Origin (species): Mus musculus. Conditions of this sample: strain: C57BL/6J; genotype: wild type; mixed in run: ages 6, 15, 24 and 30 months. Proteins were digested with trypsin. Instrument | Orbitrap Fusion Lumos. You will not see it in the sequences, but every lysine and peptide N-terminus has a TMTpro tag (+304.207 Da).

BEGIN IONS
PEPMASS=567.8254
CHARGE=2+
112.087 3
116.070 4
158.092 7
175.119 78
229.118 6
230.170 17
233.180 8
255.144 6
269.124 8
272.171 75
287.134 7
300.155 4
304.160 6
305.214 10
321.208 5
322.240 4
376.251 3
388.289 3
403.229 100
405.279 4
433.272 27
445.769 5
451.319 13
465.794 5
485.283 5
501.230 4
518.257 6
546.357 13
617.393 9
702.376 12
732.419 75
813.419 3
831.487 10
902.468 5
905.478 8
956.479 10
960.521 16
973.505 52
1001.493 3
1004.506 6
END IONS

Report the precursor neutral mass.
1133.636 Da. Working: subtract the proton mass 1.00728 from the m/z, then multiply by 2.

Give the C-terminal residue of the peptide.
Arginine (R).

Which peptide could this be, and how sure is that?
QIADVER
Confidence in the match: very strong

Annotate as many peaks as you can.
y3: 403.23
y1: 175.12
b4: 732.42
b1: 433.27
b6: 960.52
b2: 546.36
y6: 702.38
intact tag: 305.21
b5: 831.49
b3: 617.39
y1-NH3: 158.09
y2-NH3: 287.13
internal VE: 229.12
y4: 518.26
y2: 304.16
y4-NH3: 501.23
a1: 405.28
internal IAD: 300.16
R-NH3 immonium: 112.09

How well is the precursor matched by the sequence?
The error is -0.2 ppm relative to the theoretical m/z of 567.8255.

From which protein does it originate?
Protein diaphanous homolog 1 (Diaph1, O08808), residues 1048 to 1054.

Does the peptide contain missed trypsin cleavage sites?
Zero missed sites.